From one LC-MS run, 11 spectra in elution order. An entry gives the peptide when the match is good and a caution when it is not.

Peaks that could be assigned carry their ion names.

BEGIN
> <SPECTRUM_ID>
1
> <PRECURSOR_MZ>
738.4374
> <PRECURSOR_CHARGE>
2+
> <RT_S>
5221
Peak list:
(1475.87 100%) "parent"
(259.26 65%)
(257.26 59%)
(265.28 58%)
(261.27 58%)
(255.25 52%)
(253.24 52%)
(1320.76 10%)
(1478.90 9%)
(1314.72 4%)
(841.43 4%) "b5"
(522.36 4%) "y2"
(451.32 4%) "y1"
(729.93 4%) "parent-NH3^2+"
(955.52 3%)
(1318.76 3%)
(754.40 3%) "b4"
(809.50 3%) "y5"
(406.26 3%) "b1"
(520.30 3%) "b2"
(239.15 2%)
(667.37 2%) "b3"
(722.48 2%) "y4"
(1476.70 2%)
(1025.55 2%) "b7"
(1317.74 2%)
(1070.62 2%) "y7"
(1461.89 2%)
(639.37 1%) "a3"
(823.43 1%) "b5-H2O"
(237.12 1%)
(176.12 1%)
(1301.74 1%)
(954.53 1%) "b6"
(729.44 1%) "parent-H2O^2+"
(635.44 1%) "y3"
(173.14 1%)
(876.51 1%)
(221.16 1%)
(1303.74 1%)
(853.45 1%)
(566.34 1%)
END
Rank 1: (+304.21)-TNFSSIAK(+304.21), 0.90
Chemical formula: C54[13C]14H112N12[15N]4O19
Calculated mass: 1474.8641 Da
Bonds covered: 7 of 7
Residues the ladder does not order: none

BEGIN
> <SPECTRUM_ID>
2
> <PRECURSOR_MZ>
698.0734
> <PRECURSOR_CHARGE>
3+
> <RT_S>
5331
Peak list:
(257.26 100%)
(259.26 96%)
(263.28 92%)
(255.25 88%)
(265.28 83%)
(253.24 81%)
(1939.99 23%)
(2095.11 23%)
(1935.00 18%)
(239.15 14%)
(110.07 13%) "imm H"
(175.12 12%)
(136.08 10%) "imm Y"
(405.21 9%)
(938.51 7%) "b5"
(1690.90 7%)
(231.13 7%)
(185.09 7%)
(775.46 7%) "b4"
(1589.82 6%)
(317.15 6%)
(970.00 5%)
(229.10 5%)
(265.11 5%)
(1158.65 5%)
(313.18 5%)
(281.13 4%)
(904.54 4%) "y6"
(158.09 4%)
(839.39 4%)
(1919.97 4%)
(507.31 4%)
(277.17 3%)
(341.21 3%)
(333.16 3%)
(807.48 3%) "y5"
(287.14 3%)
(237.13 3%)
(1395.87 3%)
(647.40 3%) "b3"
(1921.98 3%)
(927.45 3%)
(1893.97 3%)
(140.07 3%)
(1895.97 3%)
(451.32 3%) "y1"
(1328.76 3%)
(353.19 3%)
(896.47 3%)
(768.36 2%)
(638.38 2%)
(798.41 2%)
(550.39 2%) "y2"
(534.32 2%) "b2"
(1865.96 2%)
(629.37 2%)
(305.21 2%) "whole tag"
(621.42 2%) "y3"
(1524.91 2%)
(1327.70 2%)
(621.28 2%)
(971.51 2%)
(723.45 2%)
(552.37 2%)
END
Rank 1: (+304.21)-QTIQYIHPADAVK(+304.21), 0.90
Chemical formula: C83[13C]14H156N20[15N]4O26
Calculated mass: 2091.1974 Da
Bonds covered: 9 of 12
Protein match: RNA cytidine acetyltransferase (Nat10, G3GYY4)
Residues the ladder does not order: Q1-T2, I6-H7, A9-D10

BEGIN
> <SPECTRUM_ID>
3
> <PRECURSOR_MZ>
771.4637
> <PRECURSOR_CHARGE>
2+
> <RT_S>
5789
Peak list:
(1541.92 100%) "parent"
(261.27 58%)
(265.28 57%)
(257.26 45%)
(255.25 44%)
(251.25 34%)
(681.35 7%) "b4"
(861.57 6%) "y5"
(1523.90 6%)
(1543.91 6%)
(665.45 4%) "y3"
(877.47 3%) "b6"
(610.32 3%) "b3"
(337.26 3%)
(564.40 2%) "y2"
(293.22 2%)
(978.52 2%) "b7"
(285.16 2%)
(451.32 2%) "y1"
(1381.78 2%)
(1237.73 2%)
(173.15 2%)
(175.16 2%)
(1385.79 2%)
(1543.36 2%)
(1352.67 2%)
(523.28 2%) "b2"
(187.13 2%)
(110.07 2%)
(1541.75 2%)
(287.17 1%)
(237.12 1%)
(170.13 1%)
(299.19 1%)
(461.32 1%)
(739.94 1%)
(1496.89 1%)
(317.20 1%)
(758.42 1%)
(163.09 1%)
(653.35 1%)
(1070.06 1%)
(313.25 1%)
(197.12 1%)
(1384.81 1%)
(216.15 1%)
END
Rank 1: (+304.21)-SMSAPVTLK(+304.21), 0.90
Chemical formula: C56[13C]14H122N12[15N]4O19S
Calculated mass: 1540.9144 Da
Bonds covered: 6 of 8
Residues the ladder does not order: S1-M2, P5-V6

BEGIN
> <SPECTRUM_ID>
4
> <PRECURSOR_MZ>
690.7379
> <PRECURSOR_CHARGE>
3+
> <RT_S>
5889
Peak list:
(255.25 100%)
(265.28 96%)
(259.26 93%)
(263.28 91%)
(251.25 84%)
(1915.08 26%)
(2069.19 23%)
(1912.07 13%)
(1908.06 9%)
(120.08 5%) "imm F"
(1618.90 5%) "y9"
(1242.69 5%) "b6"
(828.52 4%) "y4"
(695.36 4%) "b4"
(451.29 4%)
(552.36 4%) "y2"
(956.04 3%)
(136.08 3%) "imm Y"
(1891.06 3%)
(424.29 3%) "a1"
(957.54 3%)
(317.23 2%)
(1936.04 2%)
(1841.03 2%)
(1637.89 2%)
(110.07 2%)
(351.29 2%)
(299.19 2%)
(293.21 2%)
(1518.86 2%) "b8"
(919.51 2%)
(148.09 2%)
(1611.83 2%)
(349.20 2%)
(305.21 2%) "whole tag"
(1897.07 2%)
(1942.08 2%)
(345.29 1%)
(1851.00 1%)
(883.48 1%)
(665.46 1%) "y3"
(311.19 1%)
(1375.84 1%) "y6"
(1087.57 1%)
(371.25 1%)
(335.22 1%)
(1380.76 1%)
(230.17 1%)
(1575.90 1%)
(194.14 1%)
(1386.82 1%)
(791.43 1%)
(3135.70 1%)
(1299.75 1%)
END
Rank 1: (+304.21)-FAGDK(+304.21)DYLTK(+304.21), 0.90
Chemical formula: C77[13C]21H155N15[15N]6O26
Calculated mass: 2069.1979 Da
Bonds covered: 5 of 9
Residues the ladder does not order: A2-D4, K5-D6, T9-K10

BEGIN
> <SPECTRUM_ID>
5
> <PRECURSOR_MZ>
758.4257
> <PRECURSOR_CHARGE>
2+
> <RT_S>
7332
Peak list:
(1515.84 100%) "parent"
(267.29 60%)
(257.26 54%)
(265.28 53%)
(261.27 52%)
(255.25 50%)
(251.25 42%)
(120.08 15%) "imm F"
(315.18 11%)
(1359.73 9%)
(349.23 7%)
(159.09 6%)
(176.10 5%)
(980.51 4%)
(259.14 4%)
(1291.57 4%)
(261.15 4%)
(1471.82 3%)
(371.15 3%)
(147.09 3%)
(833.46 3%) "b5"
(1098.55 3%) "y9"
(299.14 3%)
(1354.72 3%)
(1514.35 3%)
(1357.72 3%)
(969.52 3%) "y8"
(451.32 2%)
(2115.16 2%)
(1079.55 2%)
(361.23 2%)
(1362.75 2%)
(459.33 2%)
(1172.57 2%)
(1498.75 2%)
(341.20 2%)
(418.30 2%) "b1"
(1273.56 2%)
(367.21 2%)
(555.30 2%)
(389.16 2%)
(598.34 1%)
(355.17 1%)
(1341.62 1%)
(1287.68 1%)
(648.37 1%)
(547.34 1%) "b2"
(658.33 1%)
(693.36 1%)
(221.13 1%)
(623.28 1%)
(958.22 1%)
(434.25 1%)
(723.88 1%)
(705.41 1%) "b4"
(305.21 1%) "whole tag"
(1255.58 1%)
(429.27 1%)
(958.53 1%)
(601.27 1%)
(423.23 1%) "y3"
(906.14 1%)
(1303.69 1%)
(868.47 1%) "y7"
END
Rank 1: (+304.21)-LETGQFITFR, 0.90
Chemical formula: C64[13C]7H111N15[15N]2O19
Calculated mass: 1514.8418 Da
Bonds covered: 6 of 9
Residues the ladder does not order: F6-I7, T8-R10

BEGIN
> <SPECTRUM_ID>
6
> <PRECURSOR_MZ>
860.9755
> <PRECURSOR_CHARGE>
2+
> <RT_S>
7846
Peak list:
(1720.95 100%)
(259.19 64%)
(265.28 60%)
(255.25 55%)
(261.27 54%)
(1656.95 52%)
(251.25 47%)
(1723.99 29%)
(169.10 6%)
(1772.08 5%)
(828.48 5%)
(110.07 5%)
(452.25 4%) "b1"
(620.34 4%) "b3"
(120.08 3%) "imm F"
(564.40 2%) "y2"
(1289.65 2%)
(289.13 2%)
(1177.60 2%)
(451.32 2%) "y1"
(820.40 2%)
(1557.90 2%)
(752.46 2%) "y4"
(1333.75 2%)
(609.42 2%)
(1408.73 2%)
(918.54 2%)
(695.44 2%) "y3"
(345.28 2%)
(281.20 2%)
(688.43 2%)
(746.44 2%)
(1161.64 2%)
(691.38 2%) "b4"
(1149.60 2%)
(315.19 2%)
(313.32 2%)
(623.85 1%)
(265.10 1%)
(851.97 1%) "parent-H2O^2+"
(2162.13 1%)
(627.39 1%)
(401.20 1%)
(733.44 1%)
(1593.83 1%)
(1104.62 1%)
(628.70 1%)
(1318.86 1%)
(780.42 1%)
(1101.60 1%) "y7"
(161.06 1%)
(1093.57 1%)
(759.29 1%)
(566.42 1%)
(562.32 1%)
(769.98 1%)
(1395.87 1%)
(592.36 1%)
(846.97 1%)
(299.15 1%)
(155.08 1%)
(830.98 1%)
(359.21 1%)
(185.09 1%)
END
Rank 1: (+304.21)-M(+15.99)PAAFMGMLK(+304.21), 0.90
Chemical formula: C65[13C]14H131N13[15N]4O18S3
Calculated mass: 1719.9371 Da
Bonds covered: 7 of 9
Residues the ladder does not order: P2-A3, F5-M6

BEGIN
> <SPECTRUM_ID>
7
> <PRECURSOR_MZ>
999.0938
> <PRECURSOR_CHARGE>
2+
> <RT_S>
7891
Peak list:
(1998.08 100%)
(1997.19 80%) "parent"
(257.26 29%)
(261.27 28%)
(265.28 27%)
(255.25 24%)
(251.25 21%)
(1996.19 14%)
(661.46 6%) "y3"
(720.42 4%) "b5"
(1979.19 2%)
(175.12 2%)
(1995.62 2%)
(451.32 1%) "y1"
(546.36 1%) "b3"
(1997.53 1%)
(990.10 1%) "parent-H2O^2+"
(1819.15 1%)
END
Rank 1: (+304.21)-GALSSPSLAFTPIK(+304.21), 0.90
Chemical formula: C80[13C]14H155N17[15N]4O25
Calculated mass: 1996.1854 Da
Bonds covered: 4 of 13
Residues the ladder does not order: G1-L3, P6-T11, P12-I13

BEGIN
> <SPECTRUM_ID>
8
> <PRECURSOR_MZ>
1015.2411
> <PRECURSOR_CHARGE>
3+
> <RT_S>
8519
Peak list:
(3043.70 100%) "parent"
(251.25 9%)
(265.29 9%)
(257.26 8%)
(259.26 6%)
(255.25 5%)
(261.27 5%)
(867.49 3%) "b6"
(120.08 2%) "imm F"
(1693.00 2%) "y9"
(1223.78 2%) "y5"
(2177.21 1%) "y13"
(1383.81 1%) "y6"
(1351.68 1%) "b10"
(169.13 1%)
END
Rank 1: (+304.21)-SVSAFAPIC(+57.02)NPVLC(+57.02)PWGK(+304.21)K(+304.21), 0.60

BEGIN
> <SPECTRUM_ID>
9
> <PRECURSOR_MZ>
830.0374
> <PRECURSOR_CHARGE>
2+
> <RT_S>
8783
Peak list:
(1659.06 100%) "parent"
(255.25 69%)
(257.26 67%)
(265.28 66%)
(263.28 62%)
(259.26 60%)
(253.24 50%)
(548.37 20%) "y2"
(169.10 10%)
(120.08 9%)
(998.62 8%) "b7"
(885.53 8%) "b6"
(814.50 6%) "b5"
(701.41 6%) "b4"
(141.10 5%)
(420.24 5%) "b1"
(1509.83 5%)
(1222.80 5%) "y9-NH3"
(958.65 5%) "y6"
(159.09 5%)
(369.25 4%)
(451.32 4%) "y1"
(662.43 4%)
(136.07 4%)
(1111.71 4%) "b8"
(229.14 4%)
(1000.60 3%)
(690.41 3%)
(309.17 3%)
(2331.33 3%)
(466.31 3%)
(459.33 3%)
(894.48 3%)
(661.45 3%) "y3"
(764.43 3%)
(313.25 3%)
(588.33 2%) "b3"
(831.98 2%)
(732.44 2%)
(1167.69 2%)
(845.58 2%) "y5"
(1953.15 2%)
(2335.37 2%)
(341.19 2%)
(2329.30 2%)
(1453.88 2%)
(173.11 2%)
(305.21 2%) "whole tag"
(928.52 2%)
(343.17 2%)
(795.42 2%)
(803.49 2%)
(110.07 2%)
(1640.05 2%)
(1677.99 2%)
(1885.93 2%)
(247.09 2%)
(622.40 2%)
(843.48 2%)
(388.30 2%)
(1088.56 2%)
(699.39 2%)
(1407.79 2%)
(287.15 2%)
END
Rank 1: (+304.21)-DPALLAIIPK(+304.21), 0.90
Chemical formula: C66[13C]14H137N13[15N]4O19
Calculated mass: 1658.0628 Da
Bonds covered: 8 of 9
Residues the ladder does not order: P2-A3

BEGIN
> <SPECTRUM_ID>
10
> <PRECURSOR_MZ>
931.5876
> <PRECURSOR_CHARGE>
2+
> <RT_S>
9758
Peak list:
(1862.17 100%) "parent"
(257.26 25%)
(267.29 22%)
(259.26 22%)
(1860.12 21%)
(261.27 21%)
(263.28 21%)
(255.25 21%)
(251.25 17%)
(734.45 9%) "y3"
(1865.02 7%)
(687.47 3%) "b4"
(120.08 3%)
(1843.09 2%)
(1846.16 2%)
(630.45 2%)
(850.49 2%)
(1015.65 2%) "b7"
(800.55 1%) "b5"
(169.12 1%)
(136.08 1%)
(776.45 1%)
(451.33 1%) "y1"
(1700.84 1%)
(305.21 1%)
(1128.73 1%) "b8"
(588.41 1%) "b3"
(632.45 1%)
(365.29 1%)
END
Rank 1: (+304.21)-GLLVINTLPWK(+304.21), 0.90
Chemical formula: C77[13C]14H150N16[15N]4O20
Calculated mass: 1861.1686 Da
Bonds covered: 6 of 10
Residues the ladder does not order: G1-L3, N6-T7, P9-W10

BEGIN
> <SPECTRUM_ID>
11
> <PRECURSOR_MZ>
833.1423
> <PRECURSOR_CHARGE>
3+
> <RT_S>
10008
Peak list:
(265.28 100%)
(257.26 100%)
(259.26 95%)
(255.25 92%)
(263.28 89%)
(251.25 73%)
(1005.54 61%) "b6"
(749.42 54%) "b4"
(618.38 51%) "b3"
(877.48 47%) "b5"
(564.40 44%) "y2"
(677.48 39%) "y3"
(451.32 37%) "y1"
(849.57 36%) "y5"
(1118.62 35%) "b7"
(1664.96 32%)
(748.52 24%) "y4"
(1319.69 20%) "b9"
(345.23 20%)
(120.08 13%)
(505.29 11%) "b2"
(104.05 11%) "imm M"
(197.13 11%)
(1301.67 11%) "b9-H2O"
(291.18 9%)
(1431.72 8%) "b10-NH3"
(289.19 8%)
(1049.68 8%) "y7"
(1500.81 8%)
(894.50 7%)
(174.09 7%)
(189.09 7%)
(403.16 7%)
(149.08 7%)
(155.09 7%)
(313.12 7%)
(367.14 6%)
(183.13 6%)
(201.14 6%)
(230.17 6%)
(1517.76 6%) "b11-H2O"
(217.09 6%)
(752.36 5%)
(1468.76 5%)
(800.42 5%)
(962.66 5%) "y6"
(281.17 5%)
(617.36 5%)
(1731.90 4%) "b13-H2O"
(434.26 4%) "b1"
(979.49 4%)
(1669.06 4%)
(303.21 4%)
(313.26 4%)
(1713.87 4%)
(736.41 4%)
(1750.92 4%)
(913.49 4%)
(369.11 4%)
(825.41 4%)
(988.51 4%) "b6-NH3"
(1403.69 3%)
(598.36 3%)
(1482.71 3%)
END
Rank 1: (+304.21)-EALMQQLNSESLTALLK(+304.21), 0.99
Chemical formula: C97[13C]14H191N23[15N]4O34S
Calculated mass: 2496.4119 Da
Bonds covered: 15 of 16
Residues the ladder does not order: N8-S9

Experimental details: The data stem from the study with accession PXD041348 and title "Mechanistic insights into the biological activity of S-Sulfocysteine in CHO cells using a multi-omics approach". Organism: Cricetulus griseus. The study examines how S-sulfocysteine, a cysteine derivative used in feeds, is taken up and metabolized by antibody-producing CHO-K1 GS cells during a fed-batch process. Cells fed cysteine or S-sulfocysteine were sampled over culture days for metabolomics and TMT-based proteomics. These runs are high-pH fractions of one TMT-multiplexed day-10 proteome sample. Proteolysis was carried out with trypsin. MS/MS acquired on timsTOF Pro.